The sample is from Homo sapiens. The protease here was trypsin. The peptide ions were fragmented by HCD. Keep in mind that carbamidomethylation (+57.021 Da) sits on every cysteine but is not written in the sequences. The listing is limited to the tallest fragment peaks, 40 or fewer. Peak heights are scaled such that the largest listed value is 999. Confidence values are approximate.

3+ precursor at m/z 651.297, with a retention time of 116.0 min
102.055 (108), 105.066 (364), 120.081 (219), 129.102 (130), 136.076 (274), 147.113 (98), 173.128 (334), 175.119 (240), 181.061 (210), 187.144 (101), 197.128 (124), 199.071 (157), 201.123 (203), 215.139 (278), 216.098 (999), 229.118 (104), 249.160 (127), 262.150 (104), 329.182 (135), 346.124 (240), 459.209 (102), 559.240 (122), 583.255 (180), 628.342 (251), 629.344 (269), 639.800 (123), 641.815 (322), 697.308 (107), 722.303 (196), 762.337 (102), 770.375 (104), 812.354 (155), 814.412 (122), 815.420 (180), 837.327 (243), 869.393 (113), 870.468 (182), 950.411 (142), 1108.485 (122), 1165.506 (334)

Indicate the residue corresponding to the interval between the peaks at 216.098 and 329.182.
Gap 113.084: leucine or isoleucine (L/I), residue mass 113.084.

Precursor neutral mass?
(m/z − 1.00728) × 3 = 1950.869 Da.

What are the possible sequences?
#1 SQLTEDLGGTLDYCHSR (0.99)

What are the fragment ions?
102.055 -> E immonium, 136.076 -> Y immonium, 175.119 -> y1, 187.144 -> internal-LT-28, 197.128 -> internal-LT-18, 199.071 -> b2-17, 201.123 -> internal-DL-28, 215.139 -> internal-LT, 216.098 -> b2, 229.118 -> internal-DL, 262.150 -> y2, 329.182 -> b3, 346.124 -> internal-TED, 459.209 -> internal-LTED, 559.240 -> y4, 583.255 -> y10^2, 639.800 -> y11^2, 697.308 -> y12^2, 722.303 -> y5, 812.354 -> y14^2, 837.327 -> y6, 950.411 -> y7, 1108.485 -> y9, 1165.506 -> y10